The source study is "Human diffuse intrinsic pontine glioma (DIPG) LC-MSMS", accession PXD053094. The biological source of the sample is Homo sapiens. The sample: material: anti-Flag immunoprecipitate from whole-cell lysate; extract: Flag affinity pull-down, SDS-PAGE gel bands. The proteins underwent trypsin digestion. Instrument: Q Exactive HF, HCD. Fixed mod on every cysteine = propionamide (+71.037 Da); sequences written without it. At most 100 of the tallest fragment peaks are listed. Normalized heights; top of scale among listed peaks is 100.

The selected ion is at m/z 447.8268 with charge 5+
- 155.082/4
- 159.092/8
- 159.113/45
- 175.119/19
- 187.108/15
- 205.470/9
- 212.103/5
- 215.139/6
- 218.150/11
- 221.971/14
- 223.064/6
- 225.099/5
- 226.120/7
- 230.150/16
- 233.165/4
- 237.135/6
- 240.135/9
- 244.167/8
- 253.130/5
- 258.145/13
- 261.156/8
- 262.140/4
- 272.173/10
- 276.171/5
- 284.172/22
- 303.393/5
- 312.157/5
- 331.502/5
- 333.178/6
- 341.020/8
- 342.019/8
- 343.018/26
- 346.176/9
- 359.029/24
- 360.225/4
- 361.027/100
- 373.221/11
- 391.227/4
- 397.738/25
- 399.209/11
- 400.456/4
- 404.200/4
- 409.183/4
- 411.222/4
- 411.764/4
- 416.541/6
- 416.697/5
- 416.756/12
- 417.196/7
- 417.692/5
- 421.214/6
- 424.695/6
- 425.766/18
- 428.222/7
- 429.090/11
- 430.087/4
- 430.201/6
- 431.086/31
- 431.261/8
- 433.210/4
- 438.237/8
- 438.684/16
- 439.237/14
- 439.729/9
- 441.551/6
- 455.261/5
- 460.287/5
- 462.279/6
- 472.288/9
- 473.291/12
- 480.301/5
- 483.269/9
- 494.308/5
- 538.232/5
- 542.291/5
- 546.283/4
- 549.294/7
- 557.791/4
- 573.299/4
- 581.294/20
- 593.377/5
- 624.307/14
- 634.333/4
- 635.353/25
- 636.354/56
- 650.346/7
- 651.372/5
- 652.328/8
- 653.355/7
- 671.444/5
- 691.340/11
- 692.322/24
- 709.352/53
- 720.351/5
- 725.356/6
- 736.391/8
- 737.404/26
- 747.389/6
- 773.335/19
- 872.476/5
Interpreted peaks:
261.16,y2
360.23,y3
431.26,y4
262.14,y7+++
428.22,y8++
331.50,y9+++
624.31,y12++
416.54,y12+++
276.17,b2
212.10,b3++
538.23,b4
573.30,b5-CH4SO
Possible identities:
1. FKM[Oxidation]DVHITPGTHASEHAVNK - 0.90
Modifications: oxidation on M3 | Error: +3.3 ppm | Matched intensity: 7% | Bond coverage: 10 of 19 | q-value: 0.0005 | Protein match: Cytosolic iron-sulfur assembly component 2B (CIAO2B, Q9Y3D0) | Species: Homo sapiens | Observed mass: 2234.098 Da | Residues whose order the peaks leave open: F1-K2, V5-T8, P9-T11, S14-H16, N19-K20